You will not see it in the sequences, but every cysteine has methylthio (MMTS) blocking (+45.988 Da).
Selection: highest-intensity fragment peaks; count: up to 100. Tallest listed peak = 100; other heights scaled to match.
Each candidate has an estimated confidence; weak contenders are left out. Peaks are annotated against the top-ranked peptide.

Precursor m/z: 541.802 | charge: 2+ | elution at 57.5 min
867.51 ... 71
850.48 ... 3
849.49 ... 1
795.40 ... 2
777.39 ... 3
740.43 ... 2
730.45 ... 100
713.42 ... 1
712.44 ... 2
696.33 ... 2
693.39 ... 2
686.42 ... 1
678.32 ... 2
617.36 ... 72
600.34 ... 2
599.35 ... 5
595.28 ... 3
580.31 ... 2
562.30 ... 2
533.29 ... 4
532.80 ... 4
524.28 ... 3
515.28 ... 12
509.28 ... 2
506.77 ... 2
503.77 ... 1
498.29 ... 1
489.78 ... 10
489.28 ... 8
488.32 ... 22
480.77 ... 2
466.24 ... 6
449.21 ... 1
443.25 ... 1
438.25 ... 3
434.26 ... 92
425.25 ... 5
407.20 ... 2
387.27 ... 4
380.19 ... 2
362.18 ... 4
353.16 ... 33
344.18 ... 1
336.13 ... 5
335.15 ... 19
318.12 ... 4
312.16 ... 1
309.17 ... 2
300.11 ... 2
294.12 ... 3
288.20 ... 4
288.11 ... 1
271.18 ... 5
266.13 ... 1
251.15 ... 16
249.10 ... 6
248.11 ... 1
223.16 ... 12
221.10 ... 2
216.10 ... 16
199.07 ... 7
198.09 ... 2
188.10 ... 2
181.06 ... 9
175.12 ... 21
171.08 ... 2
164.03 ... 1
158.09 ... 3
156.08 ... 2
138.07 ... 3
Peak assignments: 158.09 [y1-NH3], 175.12 [y1], 188.10 [a2], 198.09 [b2-H2O], 199.07 [b2-NH3], 216.10 [b2], 223.16 [internal HL-CO], 251.15 [internal HL], 266.13 [internal QH], 271.18 [y2-NH3], 288.20 [y2], 335.15 [b3-H2O], 336.13 [b3-NH3], 344.18 [internal LET], 353.16 [b3], 362.18 [internal HLE-H2O], 380.19 [internal HLE], 387.27 [y3], 425.25 [y7-H2O++], 434.26 [y7++], 438.25 [a4], 443.25 [internal LETV], 449.21 [b4-NH3], 466.24 [b4], 488.32 [y4], 489.28 [y8-H2O++], 489.78 [y8-NH3++], 498.29 [y8++], 532.80 [prec-H2O++], 533.29 [prec-NH3++], 595.28 [b5], 599.35 [y5-H2O], 600.34 [y5-NH3], 617.36 [y5], 678.32 [b6-H2O], 696.33 [b6], 712.44 [y6-H2O], 713.42 [y6-NH3], 730.45 [y6], 777.39 [b7-H2O], 795.40 [b7], 849.49 [y7-H2O], 850.48 [y7-NH3], 867.51 [y7]
Ranked matches:
1. SQHLETVIR, 0.99
Modifications: none; Explained intensity: 89%; Protein match: Phragmoplastin DRP1C (DRP1C, Q8LF21); Protein positions: 289-297; Taxon: Arabidopsis thaliana; Observed mass: 1081.589 Da; Stretches of unproven order: none

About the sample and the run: The sample is from Arabidopsis thaliana. Sample conditions: strain: Col-0; material: seedlings, 7-day-old; extract: streptavidin pull-down of biotinylated proteins, on-bead trypsin digest. Proteins were proteolysed with trypsin. Spectra from Orbitrap Exploris 480, fragmentation method HCD.